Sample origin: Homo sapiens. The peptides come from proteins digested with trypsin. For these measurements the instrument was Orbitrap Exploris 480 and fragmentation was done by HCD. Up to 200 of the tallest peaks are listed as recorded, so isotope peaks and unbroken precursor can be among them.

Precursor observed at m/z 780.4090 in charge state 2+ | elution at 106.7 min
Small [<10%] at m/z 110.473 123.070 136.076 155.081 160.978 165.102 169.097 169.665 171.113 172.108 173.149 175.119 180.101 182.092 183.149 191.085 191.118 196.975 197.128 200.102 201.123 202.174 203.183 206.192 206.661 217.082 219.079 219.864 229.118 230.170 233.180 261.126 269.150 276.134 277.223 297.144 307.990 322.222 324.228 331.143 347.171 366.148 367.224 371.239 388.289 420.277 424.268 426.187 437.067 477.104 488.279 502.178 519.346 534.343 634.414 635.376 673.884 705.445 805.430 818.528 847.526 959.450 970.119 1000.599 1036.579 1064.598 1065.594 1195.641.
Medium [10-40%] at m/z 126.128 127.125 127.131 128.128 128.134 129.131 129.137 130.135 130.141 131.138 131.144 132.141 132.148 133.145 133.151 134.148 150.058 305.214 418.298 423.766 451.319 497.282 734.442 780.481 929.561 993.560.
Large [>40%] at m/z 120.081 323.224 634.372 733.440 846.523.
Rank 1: [TMTpro]-ITDVIM[Oxidation]AFQAM
P(correct): 99%
Formula: C63[13C]7H115N13[15N]2O20S2 | Share of listed intensity explained: 72% | Cleavages seen: 8 of 10 | From protein: Myosin-11 (MYH11, P35749) | Protein positions: 786-796 | Protein's organism: Homo sapiens | Precursor neutral mass: 1558.803 Da | Order not shown by the fragments: F8-A10
Fragment ions: 120.081 Imm-F, 126.128 tag reporter, 127.125 tag reporter, 127.131 tag reporter, 128.128 tag reporter, 128.134 tag reporter, 129.131 tag reporter, 129.137 tag reporter, 130.135 tag reporter, 130.141 tag reporter, 131.138 tag reporter, 131.144 tag reporter, 132.141 tag reporter, 132.148 tag reporter, 133.145 tag reporter, 133.151 tag reporter, 134.148 tag reporter, 150.058 y1, 172.108 internal QA-CO, 191.085 internal M[Oxidation]A-CO, 200.102 internal QA, 217.082 internal TD, 219.079 internal M[Oxidation]A, 261.126 internal IM[Oxidation], 276.134 internal FQ, 305.214 cleaved tag, 331.143 y3-H2O, 347.171 internal AFQ, 366.148 internal M[Oxidation]AF, 418.298 b1, 519.346 b2, 634.372 b3, 635.376 b3 13C, 705.445 a4, 733.440 b4, 734.442 b4 13C, 818.528 a5, 846.523 b5, 847.526 b5 13C, 929.561 b6-CH4SO, 993.560 b6, 1000.599 b7-CH4SO, 1064.598 b7, 1065.594 b7 13C